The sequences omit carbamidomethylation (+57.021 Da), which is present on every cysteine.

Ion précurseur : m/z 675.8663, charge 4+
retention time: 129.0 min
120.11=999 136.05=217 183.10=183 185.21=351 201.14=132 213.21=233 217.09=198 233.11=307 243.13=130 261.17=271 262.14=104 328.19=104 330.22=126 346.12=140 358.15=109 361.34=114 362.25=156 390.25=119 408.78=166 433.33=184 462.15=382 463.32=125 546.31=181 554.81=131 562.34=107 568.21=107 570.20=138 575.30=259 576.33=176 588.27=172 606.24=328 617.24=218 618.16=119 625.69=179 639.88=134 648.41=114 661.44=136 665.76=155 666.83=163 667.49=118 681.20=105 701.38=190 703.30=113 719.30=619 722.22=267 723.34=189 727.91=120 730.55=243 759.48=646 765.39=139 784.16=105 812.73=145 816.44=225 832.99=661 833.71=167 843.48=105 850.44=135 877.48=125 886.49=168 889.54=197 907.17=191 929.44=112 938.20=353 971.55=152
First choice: FLETDIPLFGICLGH[Oxidation]QLLALASGAK - medium, 70%
Neutral mass: 2699.436 Da
Peak labels: 120.11 F immonium | 201.14 y(2)-NH3 | 217.09 y(5)^2 | 233.11 a(2) | 243.13 b(2)-H2O | 261.17 b(2) | 362.25 y(4) | 390.25 b(3) | 433.33 y(5) | 546.31 y(6) | 588.27 b(5)-H2O | 606.24 b(5) | 617.24 y(7) | 701.38 b(6)-H2O | 719.30 b(6) | 727.91 y(14)^2 | 730.55 y(8) | 816.44 b(7) | 843.48 y(9) | 886.49 y(17)^2 | 929.44 b(8) or b(16)^2 | 971.55 y(10)

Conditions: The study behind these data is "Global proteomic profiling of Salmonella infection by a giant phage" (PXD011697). Experimental condition: organism: Salmonella enterica serovar Typhimurium; material: cells; medium: M9CA medium with glucose. enzyme=trypsin. Acquisition was done on Orbitrap Fusion Lumos. Low-resolution MS/MS; allow 0.5 m/z on fragment masses.